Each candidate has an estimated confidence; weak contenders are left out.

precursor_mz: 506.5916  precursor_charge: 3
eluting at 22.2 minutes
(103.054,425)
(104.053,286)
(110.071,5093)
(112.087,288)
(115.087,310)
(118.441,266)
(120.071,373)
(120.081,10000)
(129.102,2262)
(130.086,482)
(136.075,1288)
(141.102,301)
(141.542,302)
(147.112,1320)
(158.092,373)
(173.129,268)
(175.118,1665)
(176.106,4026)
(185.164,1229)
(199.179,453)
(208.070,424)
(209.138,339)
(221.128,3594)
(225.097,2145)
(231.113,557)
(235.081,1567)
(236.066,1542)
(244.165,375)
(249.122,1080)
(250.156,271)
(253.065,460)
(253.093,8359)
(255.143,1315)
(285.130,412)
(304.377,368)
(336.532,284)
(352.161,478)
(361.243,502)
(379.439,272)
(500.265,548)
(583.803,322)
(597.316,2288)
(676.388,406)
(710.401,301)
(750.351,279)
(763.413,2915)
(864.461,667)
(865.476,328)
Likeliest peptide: DHVGQDRLPPMPR
ID confidence: confident, 99%
Other possibilities: none
Modifications: none
Elemental formula: C64H104N22O19S
Mass error: -2.6 ppm
Share of listed intensity explained: 39%
Backbone bonds with an ion: 6 of 12
Fragment ions: y1 (175.118) | y4 (500.265) | y5 (597.316) | y6 (710.401) | y10++ (583.803) | b2 (253.093) | b3 (352.161) | y1-NH3 (158.092) | y2-NH3 (255.143) | b2-H2O (235.081) | a2 (225.097) | immonium M (104.053) | immonium H (110.071) | immonium R-NH3 (112.087)

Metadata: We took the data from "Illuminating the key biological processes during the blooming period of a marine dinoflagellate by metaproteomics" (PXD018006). The sample was sourced from Prorocentrum donghaiense. Sample conditions: material: cells (field phytoplankton); setting: coastal sea, dinoflagellate bloom area; extract: tryptic peptides, high-pH reversed-phase fraction. The digestion used trypsin. The spectra come from Q Exactive HF, and fragmentation was by HCD.